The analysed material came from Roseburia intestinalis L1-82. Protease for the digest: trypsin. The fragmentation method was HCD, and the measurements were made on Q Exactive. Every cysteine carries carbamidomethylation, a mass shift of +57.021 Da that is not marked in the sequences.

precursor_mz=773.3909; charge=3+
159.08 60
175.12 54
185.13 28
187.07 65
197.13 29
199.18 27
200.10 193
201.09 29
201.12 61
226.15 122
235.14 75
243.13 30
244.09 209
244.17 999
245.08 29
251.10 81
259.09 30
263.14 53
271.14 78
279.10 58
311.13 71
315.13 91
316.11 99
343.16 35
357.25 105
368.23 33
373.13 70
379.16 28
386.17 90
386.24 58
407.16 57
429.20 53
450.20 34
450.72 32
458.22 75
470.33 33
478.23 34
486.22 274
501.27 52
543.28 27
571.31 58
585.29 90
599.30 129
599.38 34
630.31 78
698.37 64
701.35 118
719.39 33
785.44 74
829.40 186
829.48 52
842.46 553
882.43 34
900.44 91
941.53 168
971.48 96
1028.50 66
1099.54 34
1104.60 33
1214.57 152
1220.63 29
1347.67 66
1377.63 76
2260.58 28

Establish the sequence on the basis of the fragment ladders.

With m/z 773.3909 and charge 3+, the precursor has a neutral mass of 2317.151 Da.

y ladder from the C-terminus, baseline water + proton = 19.018:
y2 244.17: +225.15 = a gap that could be K + P
y3 357.25: +113.08 = L/I
y4 470.33: +113.08 = L/I
y5 599.38: +129.05 = E
y? 785.44: +186.06 = a gap that could be W, or A + D, or E + G
y? 842.46: +57.02 = G
y? 941.53: +99.07 = V
y? 1104.60: +163.07 = Y
y? 1347.67: +243.07 = a gap that could be D + Q, or E + N
Gap between the last y ion and the whole peptide (MH+): 970.49 = residues left unassigned

b series, N-terminal residue first, counted from a proton (1.007):
b2 159.08: +158.07 = a gap that could be A + S, or G + T
b4 386.24: +227.16 = a gap that could be K + V
b5 501.27: +115.03 = D
b6 630.31: +129.04 = E
b7 701.35: +71.04 = A
b8 829.40: +128.05 = Q
b9 900.44: +71.04 = A
b10 971.48: +71.04 = A
b11 1028.50: +57.02 = G
b12 1099.54: +71.04 = A
b13 1214.57: +115.03 = D
b14 1377.63: +163.06 = Y

Combined: {158.07}{227.16}DEAQAAGADYVG{186.06}ELL{225.15}. These steps give only the mass of each gap. Each L may be isoleucine.

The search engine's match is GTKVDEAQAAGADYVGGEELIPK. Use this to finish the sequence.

158.07 = GT (calculated 158.069)
227.16 = KV (calculated 227.163)
186.06 = GE (calculated 186.064)
225.15 = PK (calculated 225.148)
Its calculated mass is 2317.144 Da, and the precursor gives 2317.151.

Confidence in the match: 99%
Peak annotations:
- 244.17: y2
- 357.25: y3
- 470.33: y4
- 599.38: y5
- 785.44: y7
- 842.46: y8
- 941.53: y9
- 1104.60: y10
- 1347.67: y13
- 159.08: b2
- 386.24: b4
- 501.27: b5
- 630.31: b6
- 701.35: b7
- 829.40: b8
- 900.44: b9
- 450.72: b9^2+
- 971.48: b10
- 1028.50: b11
- 1099.54: b12
- 1214.57: b13
- 1377.63: b14
- 226.15: y2-H2O
- 368.23: b4-H2O
- 882.43: b9-H2O
- 187.07: internal AD
- 200.10: internal AQ
- 201.09: internal EA
- 235.14: internal YV-CO
- 243.13: internal EL
- 244.09: internal GAD
- 245.08: internal DE
- 251.10: internal DY-CO
- 259.09: internal EE
- 263.14: internal YV
- 271.14: internal AQA
- 279.10: internal DY
- 315.13: internal AGAD
- 316.11: internal DEA
- 343.16: internal VGGE
- 373.13: internal GGEE
- 407.16: internal GADY
- 429.20: internal GEEL